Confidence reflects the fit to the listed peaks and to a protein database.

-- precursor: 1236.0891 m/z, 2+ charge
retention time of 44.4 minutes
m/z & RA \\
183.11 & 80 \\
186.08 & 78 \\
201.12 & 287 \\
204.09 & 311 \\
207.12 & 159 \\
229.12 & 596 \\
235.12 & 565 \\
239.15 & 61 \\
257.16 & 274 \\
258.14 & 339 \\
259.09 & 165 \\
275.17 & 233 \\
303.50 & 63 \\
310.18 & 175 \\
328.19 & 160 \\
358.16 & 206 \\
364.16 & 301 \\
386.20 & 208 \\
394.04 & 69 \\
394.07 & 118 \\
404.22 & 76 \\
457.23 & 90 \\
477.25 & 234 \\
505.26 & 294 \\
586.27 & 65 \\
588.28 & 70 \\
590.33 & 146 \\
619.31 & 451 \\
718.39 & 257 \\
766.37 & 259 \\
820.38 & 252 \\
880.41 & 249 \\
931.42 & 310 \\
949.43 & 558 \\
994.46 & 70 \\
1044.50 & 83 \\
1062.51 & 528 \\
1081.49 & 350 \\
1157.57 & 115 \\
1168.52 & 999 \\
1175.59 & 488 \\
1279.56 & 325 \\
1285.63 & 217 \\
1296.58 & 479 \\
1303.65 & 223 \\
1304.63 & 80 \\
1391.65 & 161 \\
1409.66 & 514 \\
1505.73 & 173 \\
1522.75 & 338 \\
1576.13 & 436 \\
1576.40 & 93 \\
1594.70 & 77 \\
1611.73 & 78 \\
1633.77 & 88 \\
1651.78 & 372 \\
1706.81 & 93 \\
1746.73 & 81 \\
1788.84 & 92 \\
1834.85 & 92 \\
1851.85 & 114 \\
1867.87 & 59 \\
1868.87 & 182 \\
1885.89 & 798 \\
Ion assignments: 275.17 = y2 +QK | 404.22 = y3 +E | 505.26 = y4 +T | 619.31 = y5 +N | 766.37 = y6 +F | 880.41 = y7 +N | 994.46 = y8 +N | 1081.49 = y9 +S | 1168.52 = y10 +S | 1296.58 = y11 +Q | 1409.66 = y12 +L | 1522.75 = y13 +L | 1651.78 = y14 +E | 1788.84 = y15 +H | 1885.89 = y16 +P | 229.12 = b2 +EV | 328.19 = b3 +V | 457.23 = b4 +E | 586.27 = b5 +E | 820.38 = b7 +PH | 949.43 = b8 +E | 1062.51 = b9 +L | 1175.59 = b10 +L | 1303.65 = b11 +Q | 257.16 = y2-H2O | 258.14 = y2-NH3 | 386.20 = y3-H2O | 1279.56 = y11-NH3 | 1391.65 = y12-H2O | 1505.73 = y13-NH3 | 1633.77 = y14-H2O | 1867.87 = y16-H2O | 1868.87 = y16-NH3 | 310.18 = b3-H2O | 931.42 = b8-H2O | 1044.50 = b9-H2O | 1157.57 = b10-H2O | 1285.63 = b11-H2O | 1834.85 = b16-H2O | 201.12 = a2 | 207.12 = internal PH-CO | 235.12 = internal PH | 259.09 = internal EE | 358.16 = internal VEE | 364.16 = internal EPH | 477.25 = internal PHEL | 590.33 = internal PHELL | 718.39 = internal PHELLQ
ID: EVVEEPHELLQSSNNFNTEQK
Confidence: 0.99
Modifications: none | Molecular formula: C105H163N29O40 | Mass error: +1.0 ppm | Bond coverage: 18 of 20 | Source protein: Erythrocyte membrane protein, putative (A0A5K4F7L8) | Residues: 1238-1258 | Species: Schistosoma mansoni | Neutral mass: 2470.164 Da

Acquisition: The sample is from Schistosoma mansoni. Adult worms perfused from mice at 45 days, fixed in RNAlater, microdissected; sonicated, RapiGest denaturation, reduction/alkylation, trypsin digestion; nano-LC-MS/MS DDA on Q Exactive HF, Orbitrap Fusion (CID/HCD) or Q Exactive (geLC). Sample conditions: material: esophageal fragment; time: adult, 45 days after mouse infection. Proteins were cut into peptides with trypsin.